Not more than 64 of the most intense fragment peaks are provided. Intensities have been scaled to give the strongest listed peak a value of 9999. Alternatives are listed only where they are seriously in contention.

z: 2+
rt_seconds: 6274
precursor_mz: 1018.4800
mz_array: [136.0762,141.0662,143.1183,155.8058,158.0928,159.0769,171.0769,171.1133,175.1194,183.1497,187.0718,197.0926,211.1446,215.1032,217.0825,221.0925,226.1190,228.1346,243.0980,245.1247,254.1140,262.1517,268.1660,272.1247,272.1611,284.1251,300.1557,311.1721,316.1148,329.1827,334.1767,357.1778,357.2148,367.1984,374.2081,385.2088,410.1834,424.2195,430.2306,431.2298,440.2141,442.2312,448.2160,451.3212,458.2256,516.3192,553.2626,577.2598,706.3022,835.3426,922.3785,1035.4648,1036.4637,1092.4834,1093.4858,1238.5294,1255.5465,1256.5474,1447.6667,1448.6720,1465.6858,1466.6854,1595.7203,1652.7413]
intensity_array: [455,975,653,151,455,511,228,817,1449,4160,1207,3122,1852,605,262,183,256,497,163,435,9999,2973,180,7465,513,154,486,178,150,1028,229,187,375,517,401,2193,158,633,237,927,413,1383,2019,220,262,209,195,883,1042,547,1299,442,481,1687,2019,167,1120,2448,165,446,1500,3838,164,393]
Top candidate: (ac)-ATGLGEPIYGLSEEEGESR
Reliability: 99%
Competing matches: none
Mods: acetylation on the N-terminus
Molecular formula: C86H134N22O35
Monoisotopic mass: 2034.9382 Da
Precursor error: +3.6 ppm
Backbone bonds with an ion: 15 of 18
Protein match: HECT-type E3 ubiquitin transferase (Nedd4l, F1LRN8)
Position in protein: 2-20
Measured neutral mass: 2034.945 Da
Peaks accounted for:
b3-H2O 254.1140
b3 272.1247
internal-PI-CO 183.1497
b2-H2O 197.0926
y2 262.1517
b4 385.2088
y4 448.2160
y10 M+1 1093.4858
internal-PI 211.1446
y10 1092.4834
y13 1465.6858
y1 175.1194
b5 442.2312
y8 922.3785
internal-GE 187.0718
y11 1255.5465
y6 706.3022
internal-TGLG 329.1827
internal-TG-H2O 141.0662
internal-PIYG 431.2298
y5 577.2598
internal-GL 171.1133
internal-GL-CO 143.1183
b5-H2O 424.2195
b2 215.1032
y7 835.3426
b4-H2O 367.1984
internal-TGL 272.1611
internal-TG 159.0769
internal-GLG 228.1346
internal-LGE 300.1557
y9 M+1 1036.4637
y1-NH3 158.0928
imm Y 136.0762
y9 1035.4648
y2-NH3 245.1247
internal-PIY 374.2081
a4 357.2148
internal-SE 217.0825
internal-IYG 334.1767
b6-H2O 553.2626
internal-GLGE 357.1778
internal-YG 221.0925
y11-NH3 1238.5294
y13-H2O 1447.6667
internal-GEP 284.1251
internal-EEG 316.1148

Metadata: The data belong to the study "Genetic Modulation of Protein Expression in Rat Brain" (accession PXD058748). The sample was prepared from Rattus norvegicus. Sample details: material: whole brain. Proteolysis was carried out with trypsin. Run on Orbitrap Fusion, fragmented with HCD.